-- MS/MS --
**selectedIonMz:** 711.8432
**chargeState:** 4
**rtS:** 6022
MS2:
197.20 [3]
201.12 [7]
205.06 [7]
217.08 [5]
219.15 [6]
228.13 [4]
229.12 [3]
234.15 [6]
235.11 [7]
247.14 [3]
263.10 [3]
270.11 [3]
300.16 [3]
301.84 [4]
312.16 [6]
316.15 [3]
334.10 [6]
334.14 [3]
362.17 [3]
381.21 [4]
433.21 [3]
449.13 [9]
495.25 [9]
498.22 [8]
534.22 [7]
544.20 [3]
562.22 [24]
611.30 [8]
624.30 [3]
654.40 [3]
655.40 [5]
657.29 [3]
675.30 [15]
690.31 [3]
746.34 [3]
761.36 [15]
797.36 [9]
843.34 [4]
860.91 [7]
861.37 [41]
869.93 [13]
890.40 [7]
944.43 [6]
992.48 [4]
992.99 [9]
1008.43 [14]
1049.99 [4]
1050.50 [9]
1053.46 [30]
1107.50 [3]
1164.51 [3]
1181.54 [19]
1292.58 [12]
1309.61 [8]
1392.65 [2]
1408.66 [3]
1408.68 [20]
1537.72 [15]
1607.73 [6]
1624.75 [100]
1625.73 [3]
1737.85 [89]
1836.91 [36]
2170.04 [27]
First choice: M[+15.9949]GEDLIADFVISEVQKYEHENFSK
Conf.: confident
Mods: oxidation on M1
Formula: C126H190N30O43S
Precursor error: +4.0 ppm
Matched intensity: 90%
Backbone bonds with an ion: 21 of 23
Protein match: Glycosyl transferase family 1 domain-containing protein (SMACR_05699, A0A8S8ZNX9)
Measured neutral mass: 2843.344 Da
Order not shown by the fragments: M1-G2, S23-K24
Explained peaks:
m/z 201.12: internal IS
m/z 205.06: b_2
m/z 217.08: internal SE
m/z 219.15: internal FV-CO
m/z 228.13: internal VQ
m/z 229.12: internal DL
m/z 234.15: y_2
m/z 235.11: internal FS
m/z 247.14: internal FV
m/z 263.10: internal DF
m/z 270.11: b_3-CH4SO
m/z 300.16: internal IAD
m/z 316.15: internal SEV
m/z 334.10: b_3
m/z 362.17: internal DFV
m/z 381.21: y_3
m/z 433.21: internal ADFV
m/z 449.13: b_4
m/z 495.25: y_4
m/z 498.22: b_5-CH4SO
m/z 534.22: a_5
m/z 544.20: b_5-H2O
m/z 562.22: b_5
m/z 611.30: b_6-CH4SO
m/z 624.30: y_5
m/z 657.29: b_6-H2O
m/z 675.30: b_6
m/z 746.34: b_7
m/z 761.36: y_6
m/z 797.36: b_8-CH4SO
m/z 843.34: b_8-H2O
m/z 860.91: y_14-NH3 2+
m/z 861.37: b_8
m/z 890.40: y_7
m/z 992.48: y_16 2+
m/z 1008.43: b_9
m/z 1049.99: y_17 2+
m/z 1053.46: y_8
m/z 1107.50: b_10
m/z 1164.51: y_9-NH3
m/z 1181.54: y_9
m/z 1292.58: y_10-NH3
m/z 1309.61: y_10
m/z 1408.68: y_11
m/z 1537.72: y_12
m/z 1607.73: y_13-NH3
m/z 1624.75: y_13
m/z 1737.85: y_14
m/z 1836.91: y_15
m/z 2170.04: y_18

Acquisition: The sample derives from Sordaria macrospora. Sample details: strain: R19027 (wild type); genotype: wild type; genome: PRJNA391581; material: mycelium; time: 7 days; medium: BMM liquid medium; method: trypsin digestion, pH 8. The peptides result from digestion with trypsin.